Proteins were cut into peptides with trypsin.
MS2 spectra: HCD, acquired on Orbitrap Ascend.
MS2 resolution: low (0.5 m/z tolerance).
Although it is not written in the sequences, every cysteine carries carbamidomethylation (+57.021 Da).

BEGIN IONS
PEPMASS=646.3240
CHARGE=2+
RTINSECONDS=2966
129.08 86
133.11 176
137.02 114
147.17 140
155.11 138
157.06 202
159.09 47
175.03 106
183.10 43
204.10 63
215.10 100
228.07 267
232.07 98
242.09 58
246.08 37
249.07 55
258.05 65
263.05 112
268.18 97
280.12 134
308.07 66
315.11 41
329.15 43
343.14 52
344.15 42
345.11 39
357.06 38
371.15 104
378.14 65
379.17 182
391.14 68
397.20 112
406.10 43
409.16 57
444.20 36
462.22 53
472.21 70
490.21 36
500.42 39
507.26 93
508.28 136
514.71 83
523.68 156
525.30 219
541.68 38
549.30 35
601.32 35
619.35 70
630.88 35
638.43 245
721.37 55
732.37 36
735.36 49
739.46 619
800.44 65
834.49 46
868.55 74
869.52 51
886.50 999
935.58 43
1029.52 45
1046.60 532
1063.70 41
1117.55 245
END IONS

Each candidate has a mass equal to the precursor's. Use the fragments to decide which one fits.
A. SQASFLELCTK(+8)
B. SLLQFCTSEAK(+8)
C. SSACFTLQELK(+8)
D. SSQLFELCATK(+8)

Candidate C.

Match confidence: confident, 99%
Annotation: y1 +K(+8) 155.11, y2 +L 268.18, y3 +E 397.20, y4 +Q 525.30, y5 +L 638.43, y6 +T 739.46, y7 +F 886.50, y8 +C 1046.60, y8 2+ 523.68, y9 +A 1117.55, b2 +SS 175.03, b3 +A 246.08, b4 +C 406.10, y1-H2O 137.02, y3-H2O 379.17, y4-H2O 507.26, y4-NH3 508.28, y6-H2O 721.37, y7-H2O 868.55, y8-NH3 1029.52, y8-H2O 2+ 514.71, b2-H2O 157.06, b3-H2O 228.07, a2 147.17, a4 378.14